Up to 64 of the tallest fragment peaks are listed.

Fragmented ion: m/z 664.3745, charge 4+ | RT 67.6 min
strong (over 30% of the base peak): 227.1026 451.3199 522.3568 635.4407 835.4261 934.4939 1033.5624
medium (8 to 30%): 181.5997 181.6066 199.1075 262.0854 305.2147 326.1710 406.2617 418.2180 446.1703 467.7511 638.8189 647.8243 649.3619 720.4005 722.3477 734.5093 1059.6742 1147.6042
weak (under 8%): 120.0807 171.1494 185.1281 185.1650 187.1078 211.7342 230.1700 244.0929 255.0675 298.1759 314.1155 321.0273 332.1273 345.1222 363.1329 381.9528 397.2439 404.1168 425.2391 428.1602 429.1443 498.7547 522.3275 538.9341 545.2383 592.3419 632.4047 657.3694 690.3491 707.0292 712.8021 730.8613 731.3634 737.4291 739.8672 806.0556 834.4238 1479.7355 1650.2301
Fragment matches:
185.13 int. LA
199.11 int. PE-CO
227.10 int. PE
244.09 int. GAD
262.09 int. NM[+15.9949]
298.18 int. TVP
305.21 intact tag
326.17 int. VPE
345.12 int. NM[+15.9949]T-H2O
363.13 int. NM[+15.9949]T
406.26 b1
425.24 int. VPEV
451.32 y1
522.36 y2
592.34 b2
635.44 y3
649.36 b3
720.40 b4
734.51 y4
835.43 b5
934.49 b6
1033.56 b7
1059.67 y7
1147.60 b8
Call: [+304.2071]-TWGADVVNM[+15.9949]TTVPEVVLAK[+304.2071]
Est. probability: 99%
Could also be: -
Chemical formula: C107[13C]14H198N24[15N]4O35S; Calculated monoisotopic mass: 2653.4646 Da; Matched intensity: 72%; Cleavages seen: 13 of 18; Protein match: S-methyl-5'-thioadenosine phosphorylase (Mtap, Q9CQ65); Location: 188-206; Measured neutral mass: 2653.469 Da; Order not shown by the fragments: M9-V12, P13-V15

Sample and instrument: The sample was taken from Mus musculus. For digestion, trypsin was used. Instrument: Orbitrap Eclipse (fragmentation by HCD).